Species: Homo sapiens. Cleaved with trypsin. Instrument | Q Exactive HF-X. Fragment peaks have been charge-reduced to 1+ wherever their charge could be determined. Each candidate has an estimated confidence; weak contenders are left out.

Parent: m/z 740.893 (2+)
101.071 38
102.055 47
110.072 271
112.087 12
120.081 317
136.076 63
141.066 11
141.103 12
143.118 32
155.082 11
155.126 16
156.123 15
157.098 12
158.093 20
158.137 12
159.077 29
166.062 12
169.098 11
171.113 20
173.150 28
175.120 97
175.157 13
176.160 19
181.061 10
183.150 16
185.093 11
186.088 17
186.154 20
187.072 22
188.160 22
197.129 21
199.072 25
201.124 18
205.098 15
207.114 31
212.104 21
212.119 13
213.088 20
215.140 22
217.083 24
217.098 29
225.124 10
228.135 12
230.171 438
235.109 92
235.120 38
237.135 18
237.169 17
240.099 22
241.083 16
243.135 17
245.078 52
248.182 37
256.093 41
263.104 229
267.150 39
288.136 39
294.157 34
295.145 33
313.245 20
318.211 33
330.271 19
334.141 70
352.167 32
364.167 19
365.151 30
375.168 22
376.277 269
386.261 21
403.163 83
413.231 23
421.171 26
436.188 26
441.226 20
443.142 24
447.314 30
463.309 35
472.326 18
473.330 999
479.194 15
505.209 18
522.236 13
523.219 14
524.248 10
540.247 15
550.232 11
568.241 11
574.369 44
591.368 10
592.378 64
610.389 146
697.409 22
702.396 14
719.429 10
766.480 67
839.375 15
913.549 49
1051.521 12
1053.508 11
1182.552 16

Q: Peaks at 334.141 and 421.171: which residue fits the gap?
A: The gap amounts to 87.030; the matching residue is serine (S) at residue mass 87.032.

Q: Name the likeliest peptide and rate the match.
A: FDASFFGVHPK[+229.1629]
Reliability: firm
Could also be: none close

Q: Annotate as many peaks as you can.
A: 376.277 y1, 473.330 y2, 610.389 y3, 766.480 y5, 913.549 y6, 263.104 b2, 334.141 b3, 421.171 b4, 568.241 b5, 592.378 y3-H2O, 403.163 b4-H2O, 550.232 b5-H2O, 235.109 a2, 540.247 a5, 141.066 int. AS-H2O, 157.098 int. GV, 159.077 int. AS, 187.072 int. DA, 205.098 int. FG, 235.120 int. HP, 237.135 int. VH, 267.150 int. FF-CO, 294.157 int. GVH, 295.145 int. FF, 352.167 int. FFG, 441.226 int. FGVH, 110.072 H immonium, 120.081 F immonium, 230.171 tag ion

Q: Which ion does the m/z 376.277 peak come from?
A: You are looking at y1 at m/z 376.277, which corresponds to the last residue (K), charge 1+.

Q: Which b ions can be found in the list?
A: b2, b3, b4 and b5.